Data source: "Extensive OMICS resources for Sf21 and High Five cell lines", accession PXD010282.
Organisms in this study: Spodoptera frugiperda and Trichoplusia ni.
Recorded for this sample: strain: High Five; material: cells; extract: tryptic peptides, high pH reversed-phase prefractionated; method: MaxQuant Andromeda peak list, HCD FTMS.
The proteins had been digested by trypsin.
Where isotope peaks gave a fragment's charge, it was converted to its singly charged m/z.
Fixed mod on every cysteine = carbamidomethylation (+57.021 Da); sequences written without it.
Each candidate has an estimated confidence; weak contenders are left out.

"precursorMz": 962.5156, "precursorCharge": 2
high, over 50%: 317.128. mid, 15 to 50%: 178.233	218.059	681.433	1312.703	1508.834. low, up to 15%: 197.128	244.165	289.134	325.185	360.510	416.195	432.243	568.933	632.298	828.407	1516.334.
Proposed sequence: CGVVPVPYEELPVQLPK (0.90)
Modifications: only the fixed ones; Formula: C89H142N20O25S; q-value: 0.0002; Source protein: leucine--tRNA ligase (LOC113496341, A0A7E5VSN7); Organism: Trichoplusia ni; Measured neutral mass: 1923.017 Da
Peak annotations:
| m/z | ion |
|---|---|
| 317.128 | b3 |
| 1312.703 | y11 |
| 1508.834 | y13 |
| 681.433 | y6 |
| 218.059 | b2 |
| 289.134 | a3 |
| 416.195 | b4 |
| 197.128 | internal-VP |
| 325.185 | internal-PVQ |
| 244.165 | y2 |